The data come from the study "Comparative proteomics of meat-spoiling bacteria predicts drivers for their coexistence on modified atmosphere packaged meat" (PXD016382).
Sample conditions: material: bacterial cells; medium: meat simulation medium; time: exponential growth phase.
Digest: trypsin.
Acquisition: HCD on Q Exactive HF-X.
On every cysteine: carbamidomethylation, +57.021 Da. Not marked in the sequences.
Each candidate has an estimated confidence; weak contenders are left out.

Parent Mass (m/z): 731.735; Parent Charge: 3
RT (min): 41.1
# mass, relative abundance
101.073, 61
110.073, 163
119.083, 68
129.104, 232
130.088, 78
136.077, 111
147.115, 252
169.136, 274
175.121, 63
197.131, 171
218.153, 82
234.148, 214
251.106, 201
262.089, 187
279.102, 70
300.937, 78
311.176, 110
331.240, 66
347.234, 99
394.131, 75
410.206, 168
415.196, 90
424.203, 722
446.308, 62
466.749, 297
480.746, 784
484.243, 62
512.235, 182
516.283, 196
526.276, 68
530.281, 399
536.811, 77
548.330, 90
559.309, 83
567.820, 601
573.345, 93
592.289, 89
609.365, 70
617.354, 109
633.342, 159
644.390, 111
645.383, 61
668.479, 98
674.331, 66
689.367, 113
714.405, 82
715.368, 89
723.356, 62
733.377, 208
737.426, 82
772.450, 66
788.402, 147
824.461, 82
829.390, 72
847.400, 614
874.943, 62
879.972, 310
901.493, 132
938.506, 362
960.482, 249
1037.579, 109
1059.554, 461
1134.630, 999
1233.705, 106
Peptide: TCIHPTHIVPVNSQYVISK
Probability: 0.99
Explained intensity: 72%; Backbone bonds with an ion: 14 of 18; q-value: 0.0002; Taxon: Carnobacterium maltaromaticum; Order taken from the database: T1-C2, I3-H4, P5-H7
Peak identities:
101.073	Imm-Q
110.073	Imm-H
129.104	y1-H2O
130.088	y1-NH3
136.077	Imm-Y
147.115	y1
169.136	internal-VP-CO
197.131	internal-VP
234.148	y2
262.089	b2
311.176	internal-PVN
347.234	y3
415.196	b7-H2O^2
424.203	b7^2
446.308	y4
480.746	b8^2
484.243	a4
512.235	b4
530.281	b9^2
548.330	internal-PTHIV
559.309	y10-NH3^2
567.820	y10^2
609.365	y5
617.354	y11^2
645.383	internal-PTHIVP
737.426	y6
824.461	y7
829.390	b7-H2O
847.400	b7
901.493	y16-NH3^2
938.506	y8
960.482	b8
1037.579	y9
1059.554	b9
1134.630	y10
1233.705	y11